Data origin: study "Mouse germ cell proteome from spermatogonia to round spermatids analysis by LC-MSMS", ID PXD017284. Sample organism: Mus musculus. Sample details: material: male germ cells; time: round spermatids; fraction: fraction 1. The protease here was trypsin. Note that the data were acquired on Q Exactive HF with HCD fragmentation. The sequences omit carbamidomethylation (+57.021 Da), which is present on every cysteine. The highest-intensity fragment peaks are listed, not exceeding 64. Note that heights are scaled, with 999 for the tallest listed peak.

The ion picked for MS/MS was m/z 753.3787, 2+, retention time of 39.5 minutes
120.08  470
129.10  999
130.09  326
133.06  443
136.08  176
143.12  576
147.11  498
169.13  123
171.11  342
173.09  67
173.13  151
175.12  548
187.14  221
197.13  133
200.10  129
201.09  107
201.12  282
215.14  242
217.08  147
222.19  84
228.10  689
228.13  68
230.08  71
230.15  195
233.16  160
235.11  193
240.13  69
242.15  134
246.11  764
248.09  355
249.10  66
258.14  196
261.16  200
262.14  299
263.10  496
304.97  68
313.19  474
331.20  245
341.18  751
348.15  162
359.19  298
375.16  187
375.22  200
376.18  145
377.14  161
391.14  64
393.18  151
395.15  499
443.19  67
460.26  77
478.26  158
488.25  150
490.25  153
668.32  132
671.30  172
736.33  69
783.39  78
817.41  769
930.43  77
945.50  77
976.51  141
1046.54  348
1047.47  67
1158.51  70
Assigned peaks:
| m/z | ion |
|---|---|
| 129.10 | y1-H2O |
| 130.09 | y1-NH3 |
| 143.12 | a2 |
| 147.11 | y1 |
| 171.11 | b2 |
| 230.15 | a3 |
| 240.13 | b3-H2O |
| 258.14 | b3 |
| 262.14 | y2 |
| 375.22 | y3 |
| 391.14 | SSDT internal |
| 443.19 | PMVN[Deamidated] internal |
| 490.25 | y4 |
| 668.32 | y12²⁺ |
| 671.30 | PMVN[Deamidated]LD internal |
| 817.41 | y7 |
| 945.50 | y8 |
Proposed peptide: GLSSDTKPMVN[Deamidated]LDK
Confidence: near certain
Molecular formula: C63H108N16O24S; Calculated monoisotopic mass: 1504.7443 Da; Share of listed intensity explained: 32%; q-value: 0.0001; Protein match: SAP domain-containing ribonucleoprotein (Sarnp, Q9D1J3); Precursor neutral mass: 1504.743 Da; Order taken from the database: G1-L2, S4-T6, P8-V10